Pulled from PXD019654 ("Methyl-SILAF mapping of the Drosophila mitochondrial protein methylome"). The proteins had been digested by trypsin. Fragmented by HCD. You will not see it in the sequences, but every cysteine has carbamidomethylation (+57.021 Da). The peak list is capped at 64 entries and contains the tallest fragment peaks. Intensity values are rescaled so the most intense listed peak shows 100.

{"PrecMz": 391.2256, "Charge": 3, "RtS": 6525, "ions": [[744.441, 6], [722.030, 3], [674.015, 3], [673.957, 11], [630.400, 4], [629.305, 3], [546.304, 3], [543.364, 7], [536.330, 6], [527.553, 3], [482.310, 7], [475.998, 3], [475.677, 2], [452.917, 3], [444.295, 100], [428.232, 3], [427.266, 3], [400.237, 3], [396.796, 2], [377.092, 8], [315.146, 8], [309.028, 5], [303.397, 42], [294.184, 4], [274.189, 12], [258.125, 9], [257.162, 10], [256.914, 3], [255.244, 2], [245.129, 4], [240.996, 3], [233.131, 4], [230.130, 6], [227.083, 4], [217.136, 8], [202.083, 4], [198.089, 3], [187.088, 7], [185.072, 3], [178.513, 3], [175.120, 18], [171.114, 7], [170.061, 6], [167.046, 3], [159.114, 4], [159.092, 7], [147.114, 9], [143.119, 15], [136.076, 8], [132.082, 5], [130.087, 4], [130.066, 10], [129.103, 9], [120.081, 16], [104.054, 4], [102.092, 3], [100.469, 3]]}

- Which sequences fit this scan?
  1. AWGINSVGIVR [0.99]

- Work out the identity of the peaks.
  - internal GI-CO, 143.119
- W immonium, 159.092
- internal GI, 171.114
- y1, 175.120
- internal NS, 202.083
- a2, 230.130
- y2-NH3, 257.162
- b2, 258.125
- y2, 274.189
- b3, 315.146
- a4, 400.237
- y4-NH3, 427.266
- b4, 428.232
- y4, 444.295
- y5, 543.364
- b6, 629.305
- y6, 630.400
- y7, 744.441

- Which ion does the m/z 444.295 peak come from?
  Identity of m/z 444.295: y4 - the last 4 residues (GIVR), charge 1+.